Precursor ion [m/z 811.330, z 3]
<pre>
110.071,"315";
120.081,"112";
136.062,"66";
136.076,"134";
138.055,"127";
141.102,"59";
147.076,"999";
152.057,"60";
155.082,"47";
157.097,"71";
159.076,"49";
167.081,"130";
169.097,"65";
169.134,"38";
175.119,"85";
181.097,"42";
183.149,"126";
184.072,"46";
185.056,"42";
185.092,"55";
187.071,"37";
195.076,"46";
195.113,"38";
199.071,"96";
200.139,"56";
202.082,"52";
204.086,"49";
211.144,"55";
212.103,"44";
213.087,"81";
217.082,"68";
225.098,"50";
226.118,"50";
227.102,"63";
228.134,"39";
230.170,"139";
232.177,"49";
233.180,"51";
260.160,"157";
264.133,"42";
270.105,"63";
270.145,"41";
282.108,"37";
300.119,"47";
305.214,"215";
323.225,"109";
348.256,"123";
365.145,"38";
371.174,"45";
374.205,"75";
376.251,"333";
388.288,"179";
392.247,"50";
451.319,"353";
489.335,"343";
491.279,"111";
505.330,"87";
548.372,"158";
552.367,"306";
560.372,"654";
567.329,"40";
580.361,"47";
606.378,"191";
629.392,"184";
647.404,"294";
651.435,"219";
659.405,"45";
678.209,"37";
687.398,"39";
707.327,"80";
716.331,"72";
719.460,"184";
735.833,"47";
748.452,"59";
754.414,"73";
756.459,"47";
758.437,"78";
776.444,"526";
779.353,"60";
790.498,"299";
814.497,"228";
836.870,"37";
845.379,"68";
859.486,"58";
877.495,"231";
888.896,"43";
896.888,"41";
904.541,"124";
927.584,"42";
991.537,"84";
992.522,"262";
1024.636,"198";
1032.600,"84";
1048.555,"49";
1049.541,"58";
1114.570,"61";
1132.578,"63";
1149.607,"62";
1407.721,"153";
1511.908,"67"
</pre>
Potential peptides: {"[TMTpro]-ALASETNGTDS[Phospho]N[Deamidated]GSNS[Phospho]SNIQ": "55%", "[TMTpro]-ALASETN[Deamidated]GTDS[Phospho]NGSNS[Phospho]SNIQ": "15%", "[TMTpro]-ALASETNGTDS[Phospho]NGSN[Deamidated]S[Phospho]SNIQ": "10%"}
Protein: Protein phosphatase 3 catalytic subunit alpha (Ppp3ca, P63329) | Protein positions: 502-521 | Precursor neutral mass: 2430.968 Da
Fragment assignments under the best match: y1 = 147.076 | b3 = 560.372 | b5 = 776.444 | b2 = 489.335 | b1 = 376.251 | b4 = 647.404 | b6 = 877.495 | tag ion = 305.214 | b4-H2O = 629.392 | y2 = 260.160 | a1 = 348.256 | b7 = 991.537 | b5-H2O = 758.437 | y3 = 374.205 | b9-NH3 = 1132.578 | b9 = 1149.607 | a5 = 748.452 | b6-H2O = 859.486 | b8 = 1048.555

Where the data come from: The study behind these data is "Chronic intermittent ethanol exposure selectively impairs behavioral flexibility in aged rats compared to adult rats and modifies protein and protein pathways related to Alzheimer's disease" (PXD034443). The sample was taken from Rattus norvegicus. Digestion of the proteins employed trypsin. Note that the instrument was Q Exactive HF.